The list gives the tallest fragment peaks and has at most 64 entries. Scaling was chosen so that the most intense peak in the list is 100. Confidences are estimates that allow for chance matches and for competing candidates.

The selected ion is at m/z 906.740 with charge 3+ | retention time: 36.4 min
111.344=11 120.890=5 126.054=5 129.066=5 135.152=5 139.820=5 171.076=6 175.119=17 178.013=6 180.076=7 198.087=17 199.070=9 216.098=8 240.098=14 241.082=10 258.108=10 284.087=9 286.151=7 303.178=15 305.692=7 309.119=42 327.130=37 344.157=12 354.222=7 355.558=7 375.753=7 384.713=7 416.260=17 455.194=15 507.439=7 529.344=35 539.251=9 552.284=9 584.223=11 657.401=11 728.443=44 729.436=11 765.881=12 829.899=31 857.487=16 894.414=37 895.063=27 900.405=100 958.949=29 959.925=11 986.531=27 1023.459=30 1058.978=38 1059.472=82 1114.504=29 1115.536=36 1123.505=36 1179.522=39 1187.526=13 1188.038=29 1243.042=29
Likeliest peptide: QSQQEAEEEEREEEEEAQIIQR with an M+1 precursor
How sure: highly likely
Modifications: none; Molecular formula: C108H173N33O49; Bonds covered: 16 of 21; Neutral mass: 2717.198 Da (M+1 peak); Order not fixed by the main ion series: Q1-S2, E10-E14
Peak labels: 175.119 = y1, 198.087 = b2-H2O, 199.070 = b2-NH3, 216.098 = b2, 240.098 = int. QE-H2O, 258.108 = int. QE, 286.151 = y2-NH3, 303.178 = y2, 327.130 = b3-NH3, 344.157 = b3, 416.260 = y3, 455.194 = b4-NH3, 529.344 = y4, 584.223 = b5-NH3, 657.401 = y5, 728.443 = y6, 829.899 = y13 2+, 857.487 = y7, 894.414 = y14 2+, 900.405 = precursor-H2O 3+, 958.949 = y15 2+, 986.531 = y8, 1023.459 = y16 2+, 1058.978 = y17 2+, 1059.472 = y17 2+ isotope, 1114.504 = y18-H2O 2+, 1123.505 = y18 2+, 1187.526 = y19 2+, 1243.042 = y20-NH3 2+

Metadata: Organism: Homo sapiens. The protease used was trypsin. Fragmentation type: HCD.